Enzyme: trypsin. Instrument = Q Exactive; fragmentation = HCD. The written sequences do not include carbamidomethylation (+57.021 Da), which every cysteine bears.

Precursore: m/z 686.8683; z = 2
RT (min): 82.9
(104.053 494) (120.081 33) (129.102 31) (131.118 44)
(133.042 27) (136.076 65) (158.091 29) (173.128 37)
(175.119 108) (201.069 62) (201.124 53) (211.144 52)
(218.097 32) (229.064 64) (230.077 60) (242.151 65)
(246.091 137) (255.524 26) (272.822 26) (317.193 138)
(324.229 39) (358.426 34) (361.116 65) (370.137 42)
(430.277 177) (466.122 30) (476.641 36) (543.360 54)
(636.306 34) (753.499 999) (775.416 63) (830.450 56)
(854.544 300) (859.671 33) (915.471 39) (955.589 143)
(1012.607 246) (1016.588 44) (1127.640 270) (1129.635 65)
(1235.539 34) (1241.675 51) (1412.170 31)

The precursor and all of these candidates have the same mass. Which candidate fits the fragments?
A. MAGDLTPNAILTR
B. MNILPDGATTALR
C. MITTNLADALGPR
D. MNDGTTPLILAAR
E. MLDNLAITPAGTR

(D)
b and y ions matched: 2 for A, 4 for B, 2 for C, 12 for D and 2 for E.

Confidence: confident
Marked peaks:
immonium M: 104.053
y1-NH3+: 158.091
y1+: 175.119
int PL: 211.144
a2+: 218.097
b2-NH3+: 229.064
int ND: 230.077
b2+: 246.091
y3+: 317.193
int PLI: 324.229
b3+: 361.116
y4+: 430.277
y5+: 543.360
y7+: 753.499
y8+: 854.544
y9+: 955.589
y10+: 1012.607
y11+: 1127.640
y12+: 1241.675